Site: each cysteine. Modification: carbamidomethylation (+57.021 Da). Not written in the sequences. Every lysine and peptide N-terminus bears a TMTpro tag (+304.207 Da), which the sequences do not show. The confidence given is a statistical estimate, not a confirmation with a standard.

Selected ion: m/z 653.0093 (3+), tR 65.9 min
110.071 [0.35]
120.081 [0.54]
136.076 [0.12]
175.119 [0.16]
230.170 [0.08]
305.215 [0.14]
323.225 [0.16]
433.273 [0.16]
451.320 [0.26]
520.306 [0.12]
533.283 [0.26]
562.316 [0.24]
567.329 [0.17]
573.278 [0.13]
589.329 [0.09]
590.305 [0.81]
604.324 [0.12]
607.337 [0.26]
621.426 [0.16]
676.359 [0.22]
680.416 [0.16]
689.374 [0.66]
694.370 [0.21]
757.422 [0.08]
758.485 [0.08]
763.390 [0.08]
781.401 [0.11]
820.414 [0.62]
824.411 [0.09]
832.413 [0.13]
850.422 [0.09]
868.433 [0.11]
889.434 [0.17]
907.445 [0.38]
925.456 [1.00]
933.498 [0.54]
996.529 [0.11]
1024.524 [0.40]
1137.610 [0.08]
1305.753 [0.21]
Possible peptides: {"GTGSSSSGVLMVGPNFR": 0.99}
Chemical formula: C77[13C]7H138N22[15N]2O27S
Theoretical neutral mass: 1956.0060 Da
Precursor error: +0.1 ppm
Intensity explained: 72%
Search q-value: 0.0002
Protein: Casein kinase I isoform gamma-3 (Csnk1g3, Q62763)
Location: 28-44
Peaks accounted for: 120.081 [imm F], 175.119 [y1], 305.215 [cleaved tag], 520.306 [b3], 533.283 [y4], 573.278 [y5-NH3], 589.329 [b4-H2O], 590.305 [y5], 607.337 [b4], 676.359 [b5-H2O], 689.374 [y6], 694.370 [b5], 763.390 [b6-H2O], 781.401 [b6], 820.414 [y7], 850.422 [b7-H2O], 868.433 [b7], 907.445 [b8-H2O], 925.456 [b8], 933.498 [y8], 996.529 [a9], 1024.524 [b9], 1137.610 [b10]

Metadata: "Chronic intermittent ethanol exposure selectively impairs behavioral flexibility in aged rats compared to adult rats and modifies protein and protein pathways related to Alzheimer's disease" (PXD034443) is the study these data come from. Source organism: Rattus norvegicus. Experimental condition: material: hippocampus; time: aged (70 weeks old at start); tmt mix: ethanol gavage and water gavage rats; fraction: 7. Enzymatic digestion was performed using trypsin. Run on Q Exactive HF.